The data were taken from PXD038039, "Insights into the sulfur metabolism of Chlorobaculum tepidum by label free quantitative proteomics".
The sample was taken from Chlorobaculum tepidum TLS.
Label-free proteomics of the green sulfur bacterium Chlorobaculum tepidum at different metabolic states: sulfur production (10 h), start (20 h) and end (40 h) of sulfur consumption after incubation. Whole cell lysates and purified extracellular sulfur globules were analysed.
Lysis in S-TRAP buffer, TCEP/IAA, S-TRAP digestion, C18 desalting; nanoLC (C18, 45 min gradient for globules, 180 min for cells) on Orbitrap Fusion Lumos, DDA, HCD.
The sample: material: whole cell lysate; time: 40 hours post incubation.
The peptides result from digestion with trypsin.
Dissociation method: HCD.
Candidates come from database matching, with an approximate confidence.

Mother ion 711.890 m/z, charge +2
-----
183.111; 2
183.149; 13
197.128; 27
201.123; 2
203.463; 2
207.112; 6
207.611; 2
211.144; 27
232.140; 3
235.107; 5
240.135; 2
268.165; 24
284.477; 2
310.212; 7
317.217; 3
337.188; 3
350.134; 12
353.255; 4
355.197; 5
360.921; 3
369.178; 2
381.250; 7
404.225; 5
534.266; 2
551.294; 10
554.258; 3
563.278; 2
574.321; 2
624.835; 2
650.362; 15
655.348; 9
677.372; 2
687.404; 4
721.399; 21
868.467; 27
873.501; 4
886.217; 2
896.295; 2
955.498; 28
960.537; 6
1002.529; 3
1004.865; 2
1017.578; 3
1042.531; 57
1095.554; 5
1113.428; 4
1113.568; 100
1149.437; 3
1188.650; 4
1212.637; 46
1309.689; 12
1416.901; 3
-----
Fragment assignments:
ion	m/z
y2	232.140
y4	404.225
y5	551.294
y6	650.362
y7	721.399
y8	868.467
y9	955.498
y10	1042.531
y11	1113.568
y12	1212.637
y13	1309.689
y13^2+	655.348
b2	211.144
b3	310.212
b4	381.250
y5-17	534.266
y11-18	1095.554
a2	183.149
a4	353.255
internal PV	197.128
internal PVA	268.165
internal PVAS	355.197
Top candidate: IPVASSFAVFATGR
Probability correct: 99%
Chemical formula: C66H103N17O18
Theoretical neutral mass: 1421.7667 Da
Bond coverage: 11 of 13
From protein: Transketolase, C-terminal subunit (CT0804, Q8KE86)
Residues: 86-99
Measured neutral mass: 1421.765 Da
Further peaks fit a co-eluting peptide: YADLSSVIEQAVK [z=2] - b2 235.107, y3 317.217, b3 350.134, y5 574.321, y6 687.404, y8 873.501, y9 960.537, y11 1188.650